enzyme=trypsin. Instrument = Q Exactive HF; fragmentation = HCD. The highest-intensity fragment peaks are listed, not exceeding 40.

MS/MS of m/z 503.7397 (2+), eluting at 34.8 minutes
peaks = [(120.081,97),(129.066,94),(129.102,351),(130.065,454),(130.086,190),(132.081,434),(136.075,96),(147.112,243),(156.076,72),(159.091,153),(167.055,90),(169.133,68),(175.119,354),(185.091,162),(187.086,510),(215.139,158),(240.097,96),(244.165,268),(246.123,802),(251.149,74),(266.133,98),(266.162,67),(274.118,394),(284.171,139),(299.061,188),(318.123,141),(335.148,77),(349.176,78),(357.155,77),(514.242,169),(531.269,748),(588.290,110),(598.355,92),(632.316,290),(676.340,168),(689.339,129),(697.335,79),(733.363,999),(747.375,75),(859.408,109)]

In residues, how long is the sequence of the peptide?
The peptide has 8 residues.

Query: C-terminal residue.
Arginine, symbol R.

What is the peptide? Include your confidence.
SWTTPVC[+57.0215]R (near certain)

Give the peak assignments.
- y6, 733.363
- a2, 246.123
- y4, 531.269
- b2, 274.118
- y1, 175.119
- y5, 632.316
- y4-NH3, 514.242
- immonium W, 159.091
- y2-NH3, 318.123
- y2, 335.148
- b3-H2O, 357.155

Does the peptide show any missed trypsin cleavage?
None were missed.

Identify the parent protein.
Caprin-2 (Caprin2, Q05A80), residues 436 to 443.

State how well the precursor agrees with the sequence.
The error is -5.3 ppm, given a calculated m/z of 503.7424.

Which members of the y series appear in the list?
y1, y2, y4, y5 and y6.